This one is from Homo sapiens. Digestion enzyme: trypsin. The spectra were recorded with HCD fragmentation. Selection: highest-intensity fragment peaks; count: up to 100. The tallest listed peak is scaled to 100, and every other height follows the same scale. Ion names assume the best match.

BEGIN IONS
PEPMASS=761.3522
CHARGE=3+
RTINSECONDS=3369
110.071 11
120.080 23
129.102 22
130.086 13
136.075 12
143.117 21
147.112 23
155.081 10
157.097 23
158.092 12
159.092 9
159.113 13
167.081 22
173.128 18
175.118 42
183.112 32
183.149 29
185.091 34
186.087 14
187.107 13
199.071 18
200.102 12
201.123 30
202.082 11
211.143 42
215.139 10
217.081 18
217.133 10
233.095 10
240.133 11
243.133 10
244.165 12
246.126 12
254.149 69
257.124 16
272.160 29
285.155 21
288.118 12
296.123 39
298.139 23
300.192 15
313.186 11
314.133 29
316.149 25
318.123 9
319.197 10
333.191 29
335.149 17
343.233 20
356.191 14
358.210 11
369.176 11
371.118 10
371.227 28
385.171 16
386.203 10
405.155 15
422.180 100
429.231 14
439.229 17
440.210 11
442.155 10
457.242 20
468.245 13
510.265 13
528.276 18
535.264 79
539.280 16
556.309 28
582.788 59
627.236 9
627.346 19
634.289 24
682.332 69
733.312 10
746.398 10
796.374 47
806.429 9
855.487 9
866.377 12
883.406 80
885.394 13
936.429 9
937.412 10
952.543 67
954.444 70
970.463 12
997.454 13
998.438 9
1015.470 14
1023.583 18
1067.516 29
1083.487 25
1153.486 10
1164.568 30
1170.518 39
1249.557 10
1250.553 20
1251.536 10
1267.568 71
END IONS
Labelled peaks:
120.080 imm. F
157.097 int. PS-CO
158.092 y1-NH3+
167.081 int. PS-H2O
173.128 a2+
175.118 y1+
183.112 b2-H2O+
185.091 int. PS
186.087 int. NA
199.071 int. SE-H2O
200.102 int. AAG
201.123 b2+
202.082 int. SN
217.081 int. SE
244.165 a3+
254.149 b3-H2O+
257.124 int. NAA
272.160 b3+
285.155 int. AVN
288.118 int. SEA
296.123 int. SEP-H2O
314.133 int. SEP
318.123 y2-NH3+
335.149 y2+
343.233 a4+
356.191 int. AVNA
371.227 b4+
385.171 int. PSEA
386.203 int. TAVN
405.155 y3-NH3+
422.180 y3+
468.245 b5-NH3+
535.264 y4+
539.280 b6-NH3+
556.309 b6+
627.346 b7+
634.289 y11++
682.332 y5+
796.374 y6+
866.377 y7-NH3+
883.406 y7+
936.429 y8-H2O+
937.412 y8-NH3+
954.444 y8+
997.454 b11-H2O+
998.438 b11-NH3+
1015.470 b11+
1083.487 y9+
1153.486 y10-NH3+
1170.518 y10+
1249.557 y11-H2O+
1250.553 y11-NH3+
1267.568 y11+
Possible peptides: {"VTAVNAAGN[Deamidated]SEPSEASNFISC[Carbamidomethyl]R": "very high"}
PTMs: deamidation on N9 and carbamidomethylation on C21; Elemental formula: C93H148N28O37S; Calculated mass: 2281.0281 Da; Mass error: +2.9 ppm; Share of listed intensity explained: 64%; Backbone bonds with an ion: 16 of 21; Neutral mass: 2281.035 Da